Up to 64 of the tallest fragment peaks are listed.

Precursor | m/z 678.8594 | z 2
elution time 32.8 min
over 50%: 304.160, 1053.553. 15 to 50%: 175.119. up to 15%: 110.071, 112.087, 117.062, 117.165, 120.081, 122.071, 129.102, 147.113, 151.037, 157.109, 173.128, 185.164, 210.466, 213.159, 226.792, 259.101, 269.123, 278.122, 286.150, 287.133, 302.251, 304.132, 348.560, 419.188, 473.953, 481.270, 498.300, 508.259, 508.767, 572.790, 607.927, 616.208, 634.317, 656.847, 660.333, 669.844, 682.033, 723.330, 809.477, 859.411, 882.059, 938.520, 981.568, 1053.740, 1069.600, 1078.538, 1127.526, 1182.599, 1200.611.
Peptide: VIERPLTEDER
Assignment confidence: 99%
Modifications: none
Monoisotopic mass: 1355.7045 Da
Intensity explained: 82%
Bonds covered: 7 of 10
Precursor neutral mass: 1355.704 Da
Stretches of unproven order: V1-I2, P5-T7
Fragment assignments:
175.119 y1 +R
304.160 y2 +E
419.188 y3 +D
859.411 y7
508.259 y8^2 +R
572.790 y9^2 +E
213.159 b2 +VI
498.300 b4 +ER
809.477 b7 +PLT
938.520 b8 +E
1053.553 b9 +D
1182.599 b10 +E
157.109 y1-18
286.150 y2-18
287.133 y2-17
1127.526 y9-17
481.270 b4-17
185.164 a2
669.844 prec-18^2
112.087 immonium R-17

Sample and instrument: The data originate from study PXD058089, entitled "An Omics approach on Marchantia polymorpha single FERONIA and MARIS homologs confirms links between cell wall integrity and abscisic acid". The biological material was derived from Marchantia polymorpha. Experimental condition: run type: fraction series; material: thallus with rhizoids; pooled conditions: Tak-1, Tak-2, Mpfer-1, Mpmri-1; extract: strong cation exchange fractionation; fraction: SCX fraction 8. The proteins were cleaved with trypsin. Acquired on Q Exactive Plus with HCD.